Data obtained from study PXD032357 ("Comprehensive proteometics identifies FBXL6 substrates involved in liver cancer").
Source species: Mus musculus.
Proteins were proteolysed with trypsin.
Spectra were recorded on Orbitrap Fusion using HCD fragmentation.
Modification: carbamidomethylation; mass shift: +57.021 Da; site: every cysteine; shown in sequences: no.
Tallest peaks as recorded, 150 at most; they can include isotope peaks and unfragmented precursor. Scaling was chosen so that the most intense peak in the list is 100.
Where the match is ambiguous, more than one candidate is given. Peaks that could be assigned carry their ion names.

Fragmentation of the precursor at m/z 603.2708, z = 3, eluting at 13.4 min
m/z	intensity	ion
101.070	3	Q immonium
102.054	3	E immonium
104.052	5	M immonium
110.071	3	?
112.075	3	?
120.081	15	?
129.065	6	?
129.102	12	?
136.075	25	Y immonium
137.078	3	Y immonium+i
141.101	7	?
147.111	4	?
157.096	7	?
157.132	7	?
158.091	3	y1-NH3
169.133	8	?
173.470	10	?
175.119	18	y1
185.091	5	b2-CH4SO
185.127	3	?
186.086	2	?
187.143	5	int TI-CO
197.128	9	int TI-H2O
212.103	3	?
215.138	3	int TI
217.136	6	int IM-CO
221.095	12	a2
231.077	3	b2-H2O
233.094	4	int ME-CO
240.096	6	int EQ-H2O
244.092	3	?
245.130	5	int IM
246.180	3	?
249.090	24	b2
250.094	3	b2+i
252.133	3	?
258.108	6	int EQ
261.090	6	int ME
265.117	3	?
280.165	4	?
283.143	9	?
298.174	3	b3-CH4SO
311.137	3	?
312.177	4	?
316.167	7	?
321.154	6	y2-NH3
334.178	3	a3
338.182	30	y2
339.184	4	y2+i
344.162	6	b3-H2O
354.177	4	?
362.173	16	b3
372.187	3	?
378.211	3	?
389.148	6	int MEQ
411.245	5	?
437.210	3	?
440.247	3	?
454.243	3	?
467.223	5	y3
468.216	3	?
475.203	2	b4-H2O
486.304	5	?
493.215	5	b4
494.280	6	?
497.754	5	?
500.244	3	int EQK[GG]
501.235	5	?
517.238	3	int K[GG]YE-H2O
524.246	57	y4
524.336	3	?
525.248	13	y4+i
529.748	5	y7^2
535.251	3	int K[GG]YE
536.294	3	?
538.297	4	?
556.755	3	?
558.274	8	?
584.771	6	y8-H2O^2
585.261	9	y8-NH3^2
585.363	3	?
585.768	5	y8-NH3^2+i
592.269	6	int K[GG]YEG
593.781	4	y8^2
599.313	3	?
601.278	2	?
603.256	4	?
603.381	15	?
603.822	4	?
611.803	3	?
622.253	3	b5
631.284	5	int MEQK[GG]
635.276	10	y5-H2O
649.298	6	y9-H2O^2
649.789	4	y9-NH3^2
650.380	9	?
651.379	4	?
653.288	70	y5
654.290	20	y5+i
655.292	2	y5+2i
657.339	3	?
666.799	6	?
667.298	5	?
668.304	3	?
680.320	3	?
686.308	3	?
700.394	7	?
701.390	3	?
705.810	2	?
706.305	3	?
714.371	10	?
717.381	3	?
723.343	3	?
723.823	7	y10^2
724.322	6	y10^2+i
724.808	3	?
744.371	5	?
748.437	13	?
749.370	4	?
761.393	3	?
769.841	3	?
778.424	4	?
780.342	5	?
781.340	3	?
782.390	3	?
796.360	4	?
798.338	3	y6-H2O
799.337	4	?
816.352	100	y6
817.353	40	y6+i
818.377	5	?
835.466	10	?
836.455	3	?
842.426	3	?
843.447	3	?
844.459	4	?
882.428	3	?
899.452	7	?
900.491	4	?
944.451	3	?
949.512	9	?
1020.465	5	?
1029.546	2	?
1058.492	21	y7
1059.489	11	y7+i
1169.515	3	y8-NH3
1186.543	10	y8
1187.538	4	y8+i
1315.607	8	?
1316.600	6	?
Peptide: M[Oxidation]TIMEQK[GG]YEGEYR
Probability correct: 99%
Modifications: oxidation on M1 and a diglycine remnant of ubiquitin on K7
Molecular formula: C76H118N20O27S2
Calculated mass: 1806.7917 Da
Precursor mass error: -0.6 ppm
Explained intensity: 61%
Protein match: ATP-binding cassette sub-family D member 3 (Abcd3, P55096)
Location: 254-266
Protein's organism: Mus musculus
Measured neutral mass: 1806.791 Da
Order not fixed by the main ion series: M1-T2